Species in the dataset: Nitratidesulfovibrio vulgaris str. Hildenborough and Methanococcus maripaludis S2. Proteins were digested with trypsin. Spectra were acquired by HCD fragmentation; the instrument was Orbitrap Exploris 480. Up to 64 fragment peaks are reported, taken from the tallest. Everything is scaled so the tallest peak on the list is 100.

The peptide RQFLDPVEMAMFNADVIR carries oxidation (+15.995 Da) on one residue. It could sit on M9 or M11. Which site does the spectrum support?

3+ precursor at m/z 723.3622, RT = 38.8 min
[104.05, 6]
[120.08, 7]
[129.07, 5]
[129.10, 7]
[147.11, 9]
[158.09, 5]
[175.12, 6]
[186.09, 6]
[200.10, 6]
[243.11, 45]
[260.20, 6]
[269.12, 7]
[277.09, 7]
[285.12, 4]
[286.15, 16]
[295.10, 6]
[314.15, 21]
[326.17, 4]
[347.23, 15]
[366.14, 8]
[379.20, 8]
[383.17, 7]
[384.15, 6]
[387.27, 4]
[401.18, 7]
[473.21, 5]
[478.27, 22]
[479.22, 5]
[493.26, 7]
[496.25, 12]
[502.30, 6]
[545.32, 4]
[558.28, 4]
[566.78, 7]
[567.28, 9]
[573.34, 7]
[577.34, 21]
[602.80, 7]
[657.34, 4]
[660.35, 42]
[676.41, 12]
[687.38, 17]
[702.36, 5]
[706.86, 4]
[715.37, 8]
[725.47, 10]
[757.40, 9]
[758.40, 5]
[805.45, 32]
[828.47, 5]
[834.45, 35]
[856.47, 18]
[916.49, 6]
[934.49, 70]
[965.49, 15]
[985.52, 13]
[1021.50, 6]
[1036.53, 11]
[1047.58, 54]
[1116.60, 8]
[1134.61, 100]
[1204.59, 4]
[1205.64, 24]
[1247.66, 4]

The position is M9, as in RQFLDPVEM(ox)AMFNADVIR. b9²⁺ at 566.78, y8 at 965.49 and y9 at 1036.53 can be matched with the modification on M9, but not with it on M11.

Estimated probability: 0.99
Matched peaks:
ion	m/z
y1 +R	175.12
y3 +VI	387.27
y4 +D	502.30
y5 +A	573.34
y6 +N	687.38
y7 +F	834.45
y8 +M	965.49
y9 +A	1036.53
b4	545.32
b5 +D	660.35
b6 +P	757.40
b6²⁺	379.20
b7 +V	856.47
b8 +E	985.52
b8²⁺	493.26
b9²⁺ +M(ox)	566.78
y1-NH3	158.09
a7	828.47
int LDP	326.17
int PVEM(ox)	473.21
imm. M	104.05
imm. F	120.08
b9²⁺ M+1	567.28